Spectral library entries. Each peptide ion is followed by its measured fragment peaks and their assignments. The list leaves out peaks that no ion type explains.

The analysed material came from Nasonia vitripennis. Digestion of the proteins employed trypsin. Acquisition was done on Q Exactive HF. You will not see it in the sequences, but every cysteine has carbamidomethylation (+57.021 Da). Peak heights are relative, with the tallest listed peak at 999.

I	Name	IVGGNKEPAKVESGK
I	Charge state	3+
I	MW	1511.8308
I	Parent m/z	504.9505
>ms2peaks
129.102   551 <y1-H2O>
130.087   53 <y1-NH3>
147.112   125 <y1>
185.165   999 <a2>
213.161   236 <b2>
291.166   124 <y3>
357.185   111 <internal-GGNK>
408.232   117 <y8++>
420.206   131 <y4>
519.278   105 <y5>
642.339   55 <y13-NH3++>
650.847   974 <y13++>
691.370   51 <y14-H2O++>
700.381   334 <y14++>
815.461   508 <y8>
926.480   45 <y9-H2O>
944.493   117 <y9>
Certainty: firm

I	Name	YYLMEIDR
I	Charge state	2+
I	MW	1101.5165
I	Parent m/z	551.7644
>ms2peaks
84.045   64 <imm E-H2O>
86.097   999 <imm L/I>
102.055   63 <imm E>
104.053   48 <imm M>
136.075   782 <imm Y>
175.118   214 <y1>
217.135   63 <internal-LM-CO>
245.129   43 <internal-LM>
299.138   439 <a2>
327.133   161 <b2>
403.229   53 <y3>
532.270   104 <y4>
663.311   214 <y5>
776.395   379 <y6>
939.456   70 <y7>
Certainty: firm

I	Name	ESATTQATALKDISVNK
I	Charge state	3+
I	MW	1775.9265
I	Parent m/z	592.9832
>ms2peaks
129.102   980 <y1-H2O>
130.086   229 <y1-NH3>
131.081   342 <y2++>
145.097   230 <internal-AT-CO>
147.112   362 <y1>
155.081   111 <internal-AT-H2O>
173.092   207 <internal-AT>
189.086   240 <a2>
199.071   317 <b2-H2O>
200.102   104 <internal-QA>
217.081   168 <b2>
230.113   313 <internal-TQ>
244.127   178 <y2-NH3>
261.155   517 <y2>
270.107   232 <b3-H2O>
301.150   169 <internal-TQA>
371.155   391 <b4-H2O>
447.254   304 <y4>
544.820   193 <y10++>
560.344   236 <y5>
580.336   641 <y11++>
635.366   178 <y12-H2O++>
635.855   459 <y12-NH3++>
644.365   443 <y12++>
675.366   409 <y6>
685.882   113 <y13-H2O++>
694.890   999 <y13++>
745.414   400 <y14++>
780.932   238 <y15++>
803.461   337 <y7>
824.446   137 <y16++>
916.542   178 <y8>
987.581   214 <y9>
1088.630   237 <y10>
1159.661   279 <y11>
Certainty: firm

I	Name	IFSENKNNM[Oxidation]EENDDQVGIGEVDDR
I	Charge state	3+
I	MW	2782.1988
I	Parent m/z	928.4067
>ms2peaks
233.164   253 <a2>
261.158   114 <b2>
290.146   198 <y2>
405.171   38 <y3>
477.234   35 <b4>
504.236   86 <y4>
690.304   553 <y6>
782.801   29 <b13-NH3++>
803.392   136 <y7>
848.831   37 <b14++>
860.409   999 <y8>
959.477   284 <y9>
1070.507   35 <y10-NH3>
1087.525   88 <y10>
1223.524   26 <b10>
1262.030   37 <y22++>
1317.571   36 <y12>
1352.583   30 <b11>
1431.609   85 <y13>
Certainty: firm

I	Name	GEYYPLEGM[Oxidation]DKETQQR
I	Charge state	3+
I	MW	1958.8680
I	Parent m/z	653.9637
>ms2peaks
136.075   756 <imm Y>
159.076   120 <a2>
175.118   78 <y1>
183.149   100 <internal-PL-CO>
187.071   172 <b2>
211.143   63 <internal-PL>
299.138   205 <internal-YY-CO>
327.134   21 <internal-YY>
340.186   59 <internal-PLE>
350.134   288 <b3>
431.239   34 <y3>
522.757   20 <y9-CH4SO++>
532.282   59 <y4>
554.758   49 <y9++>
587.281   51 <y10-CH4SO++>
610.270   63 <y10-H2O++>
619.275   103 <y10++>
643.820   52 <y11-CH4SO++>
644.320   58 <y11-CH4SO++ 13C>
659.273   34 <internal-PLEGM[Oxidation]D>
661.325   74 <y5>
675.814   89 <y11++>
692.344   455 <y12-CH4SO++>
715.333   59 <y12-H2O++>
724.343   999 <y12++>
773.874   96 <y13-CH4SO++>
789.419   71 <y6>
805.876   158 <y13++>
855.414   19 <y14-CH4SO++>
887.408   61 <y14++>
904.448   63 <y7>
1108.493   87 <y9>
Certainty: firm

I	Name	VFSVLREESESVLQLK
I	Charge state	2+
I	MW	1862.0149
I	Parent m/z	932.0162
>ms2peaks
129.102   690 <y1-H2O>
130.086   304 <y1-NH3>
147.113   667 <y1>
219.150   251 <a2>
242.150   518 <internal-LQ>
242.187   133 <y2-H2O>
247.144   158 <b2>
260.197   971 <y2>
370.246   287 <y3-H2O>
371.229   468 <y3-NH3>
388.254   458 <y3>
501.339   538 <y4>
623.310   674 <b11-H2O++>
632.315   337 <b11++>
672.844   354 <b12-H2O++>
687.443   177 <y6>
903.512   159 <y8>
923.012   161 <parent-H2O++>
923.506   569 <parent-NH3++>
960.519   331 <b8>
1176.585   364 <b10>
1245.612   295 <b11-H2O>
1263.626   506 <b11>
1334.697   339 <a12>
1362.687   999 <b12>
1475.776   982 <b13>
1603.832   776 <b14>
1688.930   133 <a15>
1716.919   261 <b15>
Certainty: firm